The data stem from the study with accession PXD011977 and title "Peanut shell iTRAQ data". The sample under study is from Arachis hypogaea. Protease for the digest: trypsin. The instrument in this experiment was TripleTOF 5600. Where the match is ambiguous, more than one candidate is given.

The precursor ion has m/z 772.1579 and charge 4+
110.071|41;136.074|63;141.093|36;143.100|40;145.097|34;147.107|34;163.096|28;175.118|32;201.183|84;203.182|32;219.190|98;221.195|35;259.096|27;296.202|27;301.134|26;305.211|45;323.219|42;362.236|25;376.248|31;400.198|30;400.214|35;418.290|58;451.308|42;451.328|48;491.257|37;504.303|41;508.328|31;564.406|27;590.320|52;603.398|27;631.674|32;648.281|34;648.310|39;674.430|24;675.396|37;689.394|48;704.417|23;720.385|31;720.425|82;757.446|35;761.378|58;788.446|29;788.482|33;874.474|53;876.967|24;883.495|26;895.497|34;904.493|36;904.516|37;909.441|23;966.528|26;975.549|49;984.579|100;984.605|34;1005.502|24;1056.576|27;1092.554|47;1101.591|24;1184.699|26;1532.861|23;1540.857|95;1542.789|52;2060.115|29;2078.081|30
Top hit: (+304.21)-AQVATEAEAGTPASQNAEAPVVVVTGASR - highly likely, 90%
PTMs: an iTRAQ 8-plex tag on the N-terminus | Molecular formula: C123[13C]7H217N38[15N]O47 | Explained intensity: 21% | Bond coverage: 10 of 28 | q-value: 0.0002 | Organism: Arachis hypogaea | Precursor neutral mass: 3084.602 Da | Residues whose order the peaks leave open: V3-E6, E8-T11, P12-A19, P20-V22, T25-S28
Assigned peaks: y10 (984.579); y6 (590.320); b7 (975.549); y7 (689.394); whole tag (305.211); b2 (504.303); y5 (491.257); b6 (904.493); b5-H2O (757.446); y1 (175.118); b1 (376.248); y18++ (876.967)